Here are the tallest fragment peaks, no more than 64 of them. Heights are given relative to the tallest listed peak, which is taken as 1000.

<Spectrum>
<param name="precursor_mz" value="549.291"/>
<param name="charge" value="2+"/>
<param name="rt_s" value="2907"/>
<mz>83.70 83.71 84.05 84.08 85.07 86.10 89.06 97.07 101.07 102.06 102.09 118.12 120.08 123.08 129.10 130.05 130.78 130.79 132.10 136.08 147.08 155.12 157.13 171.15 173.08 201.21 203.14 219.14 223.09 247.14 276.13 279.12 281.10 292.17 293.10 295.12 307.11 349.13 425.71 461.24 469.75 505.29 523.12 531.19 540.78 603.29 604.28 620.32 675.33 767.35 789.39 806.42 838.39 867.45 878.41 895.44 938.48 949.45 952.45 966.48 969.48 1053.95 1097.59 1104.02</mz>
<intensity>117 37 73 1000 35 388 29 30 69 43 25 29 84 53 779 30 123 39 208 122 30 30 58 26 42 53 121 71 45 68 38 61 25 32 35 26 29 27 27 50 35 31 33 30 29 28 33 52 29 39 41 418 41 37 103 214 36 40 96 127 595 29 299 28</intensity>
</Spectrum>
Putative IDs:
- KYGRDFQAI (near certain)
PTMs: none
Share of listed intensity explained: 60%
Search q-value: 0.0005
Species: Homo sapiens
Neutral mass: 1096.567 Da
Residues whose order the peaks leave open: G3-R4, F6-Q7
Peaks accounted for: immonium K-NH3 84.08, y8 969.48, y7 806.42, immonium L/I 86.10, b7 895.44, y1 132.10, b8 966.48, immonium Y 136.08, y2 203.14, b7-NH3 878.41, y8-NH3 952.45, immonium F 120.08, immonium Q-NH3 84.05, immonium Q 101.07, b5 620.32, y7-NH3 789.39, b8-NH3 949.45, internal FQ 276.13, a7 867.45, a8 938.48, b2 292.17, b4 505.29, precursor-NH3++ 540.78, b5-NH3 603.29

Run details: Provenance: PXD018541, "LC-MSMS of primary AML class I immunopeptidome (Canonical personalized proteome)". Organism(s): Homo sapiens. Enzyme: none (no digestion step). The mass spectrometer was Q Exactive HF.